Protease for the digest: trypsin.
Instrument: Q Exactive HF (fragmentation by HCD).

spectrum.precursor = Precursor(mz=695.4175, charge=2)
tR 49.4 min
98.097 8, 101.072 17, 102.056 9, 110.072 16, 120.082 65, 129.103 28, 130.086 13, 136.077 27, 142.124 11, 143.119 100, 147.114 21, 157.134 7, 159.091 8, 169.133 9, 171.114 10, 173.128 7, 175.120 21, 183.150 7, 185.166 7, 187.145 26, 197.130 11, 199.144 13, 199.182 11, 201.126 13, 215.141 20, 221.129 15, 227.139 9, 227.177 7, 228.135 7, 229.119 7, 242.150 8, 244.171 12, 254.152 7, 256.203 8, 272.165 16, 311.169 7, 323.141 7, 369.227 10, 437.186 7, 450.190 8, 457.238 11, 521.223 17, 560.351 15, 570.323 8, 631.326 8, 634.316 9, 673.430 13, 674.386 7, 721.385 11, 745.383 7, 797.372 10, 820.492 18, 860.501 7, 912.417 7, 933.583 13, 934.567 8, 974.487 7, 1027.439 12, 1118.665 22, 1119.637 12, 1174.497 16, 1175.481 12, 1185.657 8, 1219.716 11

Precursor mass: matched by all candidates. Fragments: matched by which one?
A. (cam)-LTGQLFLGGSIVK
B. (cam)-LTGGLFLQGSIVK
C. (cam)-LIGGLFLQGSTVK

A: (cam)-LTGQLFLGGSIVK. How many b and y ions match? 11 for A, 5 for B and 3 for C.

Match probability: 85%
What each peak is:
| m/z | ion |
|---|---|
| 147.114 | y1 +K |
| 560.351 | y6 |
| 673.430 | y7 +L |
| 820.492 | y8 +F |
| 933.583 | y9 +L |
| 1118.665 | y11 +GQ |
| 1219.716 | y12 +T |
| 171.114 | b1 +(cam)-L |
| 272.165 | b2 +T |
| 457.238 | b4 +GQ |
| 570.323 | b5 +L |
| 129.103 | y1-H2O |
| 130.086 | y1-NH3 |
| 254.152 | b2-H2O |
| 311.169 | b3-H2O |
| 143.119 | a1 |
| 244.171 | a2 |
| 228.135 | int. LGG |
| 101.072 | immonium Q |
| 120.082 | immonium F |